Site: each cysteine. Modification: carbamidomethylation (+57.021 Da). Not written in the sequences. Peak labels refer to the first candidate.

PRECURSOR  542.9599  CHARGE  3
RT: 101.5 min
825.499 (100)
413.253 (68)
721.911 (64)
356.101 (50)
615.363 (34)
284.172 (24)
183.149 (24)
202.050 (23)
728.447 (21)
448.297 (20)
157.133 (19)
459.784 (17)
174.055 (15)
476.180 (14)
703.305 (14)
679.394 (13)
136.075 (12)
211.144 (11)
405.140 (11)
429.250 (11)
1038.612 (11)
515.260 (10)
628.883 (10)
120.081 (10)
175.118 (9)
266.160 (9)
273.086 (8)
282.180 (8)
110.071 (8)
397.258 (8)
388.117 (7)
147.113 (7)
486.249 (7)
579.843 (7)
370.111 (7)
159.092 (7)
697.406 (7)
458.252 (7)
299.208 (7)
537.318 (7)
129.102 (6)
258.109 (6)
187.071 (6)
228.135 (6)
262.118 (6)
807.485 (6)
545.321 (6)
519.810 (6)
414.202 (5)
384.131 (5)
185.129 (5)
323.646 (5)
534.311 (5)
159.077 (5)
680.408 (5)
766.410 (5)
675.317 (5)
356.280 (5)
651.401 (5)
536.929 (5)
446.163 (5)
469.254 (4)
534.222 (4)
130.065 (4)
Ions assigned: 825.499 (y7) | 413.253 (y7^2+) | 615.363 (y5) | 284.172 (y2) | 183.149 (internal PL-CO) | 728.447 (y6) | 157.133 (internal AL-CO) | 476.180 (b4) | 703.305 (b7) | 679.394 (internal PLAFIH) | 211.144 (internal PL) | 405.140 (b3) | 429.250 (internal PLAF) | 1038.612 (y10) | 120.081 (imm F) | 266.160 (y2-H2O) | 282.180 (internal PLA) | 110.071 (imm H) | 397.258 (y3) | 147.113 (y1) | 159.092 (imm W) | 129.102 (y1-H2O) | 258.109 (internal ADA) | 187.071 (internal AD) | 228.135 (internal LGG) | 262.118 (a2) | 519.810 (y10^2+) | 185.129 (internal AL) | 159.077 (internal AD-CO) | 469.254 (internal AFIH)
Likeliest peptide: W(diox)ADALGGVPLAFIHK, 90%
Modifications: dioxidation on W1
Elemental formula: C77H115N19O20
Monoisotopic mass: 1625.8566 Da
Share of listed intensity explained: 57%
Backbone bonds with an ion: 10 of 14
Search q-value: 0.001
Source protein: Ribose-phosphate pyrophosphokinase (prs, P9WKE3)

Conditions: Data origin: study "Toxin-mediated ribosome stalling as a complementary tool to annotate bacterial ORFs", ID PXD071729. Sample: Mycobacterium tuberculosis H37Rv. The digestion used trypsin. Acquisition was done on Orbitrap Eclipse.